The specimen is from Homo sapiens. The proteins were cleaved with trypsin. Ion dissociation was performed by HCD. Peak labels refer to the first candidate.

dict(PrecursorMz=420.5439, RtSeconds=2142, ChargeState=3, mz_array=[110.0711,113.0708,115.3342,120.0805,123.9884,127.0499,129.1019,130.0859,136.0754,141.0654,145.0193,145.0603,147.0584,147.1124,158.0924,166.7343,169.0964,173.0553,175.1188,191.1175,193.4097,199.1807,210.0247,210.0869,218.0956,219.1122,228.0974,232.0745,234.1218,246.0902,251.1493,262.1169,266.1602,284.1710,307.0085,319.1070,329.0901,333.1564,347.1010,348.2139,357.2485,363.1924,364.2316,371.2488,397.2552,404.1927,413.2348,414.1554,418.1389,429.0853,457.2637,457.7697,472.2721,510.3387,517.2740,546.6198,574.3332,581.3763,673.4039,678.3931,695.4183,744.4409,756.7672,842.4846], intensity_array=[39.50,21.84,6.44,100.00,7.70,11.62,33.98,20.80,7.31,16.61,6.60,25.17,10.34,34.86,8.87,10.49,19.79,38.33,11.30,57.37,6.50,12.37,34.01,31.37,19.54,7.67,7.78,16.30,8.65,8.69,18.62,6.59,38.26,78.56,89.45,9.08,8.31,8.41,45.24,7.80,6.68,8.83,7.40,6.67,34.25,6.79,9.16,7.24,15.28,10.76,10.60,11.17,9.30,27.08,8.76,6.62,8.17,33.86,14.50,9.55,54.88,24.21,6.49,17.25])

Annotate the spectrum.
y1 +K 147.1124, y2 +H 284.1710, y3 +I 397.2552, y4 +L 510.3387, y5 +A 581.3763, y6 +N 695.4183, y6++ 348.2139, y7 +F 842.4846, y8++ +A 457.2637, b3 +(+43.01)-DGM 347.1010, b4 +A 418.1389, y1-H2O 129.1019, y1-NH3 130.0859, y2-H2O 266.1602, y6-NH3 678.3931, y7-NH3++ 413.2348, b3-H2O 329.0901, a3 319.1070, int. AF-CO 191.1175, int. AF 219.1122, int. FN-CO 234.1218, int. IH 251.1493, int. FN 262.1169, int. AFN 333.1564, int. LIH 364.2316, int. AFNA 404.1927, Imm-H 110.0711, Imm-F 120.0805, y8++ 13C 457.7697

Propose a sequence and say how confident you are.
(+43.01)-DGMAFNALIHK
Reliability: almost certain
Next best: none found

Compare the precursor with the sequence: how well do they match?
The calculated m/z equals 420.5449; accordingly, the error equals -2.4 ppm.

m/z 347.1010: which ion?
That peak, m/z 347.1010, is b3: the first 3 residues (DGM), charge 1+.

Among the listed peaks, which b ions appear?
b3 and b4.

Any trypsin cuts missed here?
The peptide contains none.